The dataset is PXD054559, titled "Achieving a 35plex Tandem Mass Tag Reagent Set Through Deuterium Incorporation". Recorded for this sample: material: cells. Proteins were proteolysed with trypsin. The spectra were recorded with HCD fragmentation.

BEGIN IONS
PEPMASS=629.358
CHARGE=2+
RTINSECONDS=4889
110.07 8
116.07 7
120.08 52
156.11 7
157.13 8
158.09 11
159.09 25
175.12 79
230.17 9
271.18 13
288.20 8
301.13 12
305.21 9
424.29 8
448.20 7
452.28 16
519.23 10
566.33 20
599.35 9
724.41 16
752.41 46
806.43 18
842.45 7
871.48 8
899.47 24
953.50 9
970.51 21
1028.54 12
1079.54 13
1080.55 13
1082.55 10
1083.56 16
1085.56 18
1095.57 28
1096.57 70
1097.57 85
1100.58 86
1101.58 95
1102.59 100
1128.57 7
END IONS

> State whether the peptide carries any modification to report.
Yes. On the peptide: a TMTpro tag on the N-terminus.

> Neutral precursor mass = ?
Neutral mass: 1256.701 Da; formula: (m/z − 1.00728) × 2.

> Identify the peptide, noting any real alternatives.
[TMTpro]-FGGWFAIR - 99%

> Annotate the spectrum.
- 175.12: y1
- 120.08: Imm-F
- 752.41: b4
- 159.09: Imm-W
- 899.47: b5
- 970.51: b6
- 566.33: b3
- 806.43: y7
- 452.28: b1
- 724.41: a4
- 271.18: y2-NH3
- 301.13: internal GGW
- 158.09: y1-NH3
- 305.21: tag ion
- 871.48: a5
- 288.20: y2
- 424.29: a1
- 448.20: internal GGWF